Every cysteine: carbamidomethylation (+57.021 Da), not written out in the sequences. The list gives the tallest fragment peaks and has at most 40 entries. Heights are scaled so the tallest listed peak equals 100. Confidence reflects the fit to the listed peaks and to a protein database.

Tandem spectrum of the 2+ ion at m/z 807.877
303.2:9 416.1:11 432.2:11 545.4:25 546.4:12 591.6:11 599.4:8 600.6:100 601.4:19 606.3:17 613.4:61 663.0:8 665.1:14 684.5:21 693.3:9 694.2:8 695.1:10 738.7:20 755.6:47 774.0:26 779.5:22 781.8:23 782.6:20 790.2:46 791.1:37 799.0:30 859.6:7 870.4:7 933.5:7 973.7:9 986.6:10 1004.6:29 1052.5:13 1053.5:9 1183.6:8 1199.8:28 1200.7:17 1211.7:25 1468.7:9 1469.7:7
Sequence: [+27.9949]-EEEPENNTVIEGVK
Estimated confidence: 85%
Next best: none in contention
Molecular formula: C67H107N17O29; Monoisotopic mass: 1613.7421 Da; Matched intensity: 40%; Cleavages seen: 9 of 13; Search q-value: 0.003; Protein: SWI/SNF complex subunit SWI3 (SWI3, P32591); Residues: 169-182; Organism: Saccharomyces cerevisiae
Ion assignments:
303.2  y3
416.1  b3
432.2  y4
545.4  y5
546.4  y5 iso1
600.6  y11++
665.1  y12++
799.0  parent-H2O++
859.6  y8
870.4  b7
973.7  y9
1052.5  b9-H2O
1053.5  b9-H2O iso1
1183.6  b10
1199.8  y11
1200.7  y11 iso1
1468.7  b13
1469.7  b13 iso1

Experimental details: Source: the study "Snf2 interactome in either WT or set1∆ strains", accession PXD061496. Sample: Saccharomyces cerevisiae. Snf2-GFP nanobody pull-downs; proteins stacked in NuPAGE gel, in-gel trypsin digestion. Conditions of this sample: material: Snf2-GFP affinity purification; extract: GFP nanobody pull-down, in-gel trypsin digest. Proteins were proteolysed with trypsin. Mass spectrometer: Orbitrap Fusion. MS2 resolution: low (0.5 m/z tolerance).